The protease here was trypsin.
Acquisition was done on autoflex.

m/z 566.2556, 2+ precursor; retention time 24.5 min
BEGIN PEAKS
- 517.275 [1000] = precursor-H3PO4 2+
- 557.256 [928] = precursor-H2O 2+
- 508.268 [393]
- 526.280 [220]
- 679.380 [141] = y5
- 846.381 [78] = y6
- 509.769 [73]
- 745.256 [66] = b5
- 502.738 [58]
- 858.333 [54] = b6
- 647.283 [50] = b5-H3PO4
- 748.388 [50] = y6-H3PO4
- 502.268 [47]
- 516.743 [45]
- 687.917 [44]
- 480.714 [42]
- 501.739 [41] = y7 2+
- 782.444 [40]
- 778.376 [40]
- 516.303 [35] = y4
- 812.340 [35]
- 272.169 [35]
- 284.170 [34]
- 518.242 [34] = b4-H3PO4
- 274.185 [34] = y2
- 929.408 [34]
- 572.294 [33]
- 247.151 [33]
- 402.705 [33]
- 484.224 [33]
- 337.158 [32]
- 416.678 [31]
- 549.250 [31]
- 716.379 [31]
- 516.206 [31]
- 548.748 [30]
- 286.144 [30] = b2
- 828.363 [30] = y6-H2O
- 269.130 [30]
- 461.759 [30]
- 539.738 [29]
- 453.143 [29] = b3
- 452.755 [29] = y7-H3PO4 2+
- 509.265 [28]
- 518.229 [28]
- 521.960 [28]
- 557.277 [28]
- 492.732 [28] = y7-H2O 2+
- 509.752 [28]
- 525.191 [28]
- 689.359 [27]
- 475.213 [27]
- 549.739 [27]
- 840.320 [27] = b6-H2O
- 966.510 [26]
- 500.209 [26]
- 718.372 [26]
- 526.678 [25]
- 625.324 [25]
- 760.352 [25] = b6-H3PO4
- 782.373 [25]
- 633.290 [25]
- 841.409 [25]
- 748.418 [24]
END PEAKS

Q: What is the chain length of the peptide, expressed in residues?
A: Residue count: 8.

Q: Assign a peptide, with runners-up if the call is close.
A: {"ERS(+79.97)YELVR": "99%"}

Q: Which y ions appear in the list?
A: y2, y4, y5, y6 and y7.

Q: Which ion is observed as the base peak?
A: m/z 517.275: precursor-H3PO4 2+, the whole peptide after loss of phosphoric acid.

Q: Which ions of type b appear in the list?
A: b2, b3, b5 and b6.

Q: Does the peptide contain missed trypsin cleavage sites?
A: Number missed: 1, directly after R2.